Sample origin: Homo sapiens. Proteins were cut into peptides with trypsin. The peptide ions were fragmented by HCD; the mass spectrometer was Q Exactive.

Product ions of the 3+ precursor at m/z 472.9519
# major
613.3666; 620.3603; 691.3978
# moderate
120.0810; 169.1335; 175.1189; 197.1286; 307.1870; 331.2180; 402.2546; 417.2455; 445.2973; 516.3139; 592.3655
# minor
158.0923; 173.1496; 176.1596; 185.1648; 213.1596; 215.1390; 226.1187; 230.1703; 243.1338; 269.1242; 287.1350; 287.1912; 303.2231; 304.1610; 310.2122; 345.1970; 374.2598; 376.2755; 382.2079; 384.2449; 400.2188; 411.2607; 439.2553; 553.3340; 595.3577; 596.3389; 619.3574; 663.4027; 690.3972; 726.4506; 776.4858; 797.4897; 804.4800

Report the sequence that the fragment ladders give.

The precursor ion (m/z 472.9519, charge 3+) has a neutral mass of 1415.834 Da.

For the y series, read from the C-terminus and start from water plus a proton (19.018):
y1 175.1189: +156.1011 = R
y2 304.1610: +129.0421 = E
y3 417.2455: +113.0845 = L/I
y4 516.3139: +99.0684 = V
y5 613.3666: +97.0527 = P
y6 726.4506: +113.0840 = L/I
y7 797.4897: +71.0391 = A
Beyond the last y ion, up to the whole peptide (MH+): 619.35 = a gap, not read here

Beginning at a proton (1.007), read the b ions from the N-terminus:
b1 331.2180: +330.2107 = T with the terminal +229.16
b2 402.2546: +71.0366 = A
b4 620.3603: +218.1057 = maybe A + F; order not shown
b5 691.3978: +71.0375 = A
b6 804.4800: +113.0822 = L/I

Sequence with mass gaps: (+229.16)-TA[218.1057 Da]ALPVLER. Read L as L or I.

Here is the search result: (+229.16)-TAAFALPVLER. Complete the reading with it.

218.1057 = AF (calculated 218.106)
Its calculated mass is 1415.834 Da, and the precursor gives 1415.834.

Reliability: 99%
Peak annotations:
| m/z | ion |
|---|---|
| 175.1189 | y1 |
| 304.1610 | y2 |
| 417.2455 | y3 |
| 516.3139 | y4 |
| 613.3666 | y5 |
| 307.1870 | y5^2+ |
| 726.4506 | y6 |
| 797.4897 | y7 |
| 331.2180 | b1 |
| 402.2546 | b2 |
| 620.3603 | b4 |
| 691.3978 | b5 |
| 804.4800 | b6 |
| 158.0923 | y1-NH3 |
| 287.1350 | y2-NH3 |
| 400.2188 | y3-NH3 |
| 595.3577 | y5-H2O |
| 596.3389 | y5-NH3 |
| 384.2449 | b2-H2O |
| 303.2231 | a1 |
| 374.2598 | a2 |
| 445.2973 | a3 |
| 592.3655 | a4 |
| 663.4027 | a5 |
| 776.4858 | a6 |
| 169.1335 | int PV-CO |
| 185.1648 | int VL-CO |
| 197.1286 | int PV |
| 213.1596 | int VL |
| 215.1390 | int LE-CO |
| 243.1338 | int LE |
| 310.2122 | int LPV |
| 439.2553 | int PVLE |
| 120.0810 | imm. F |
| 230.1703 | cleaved tag |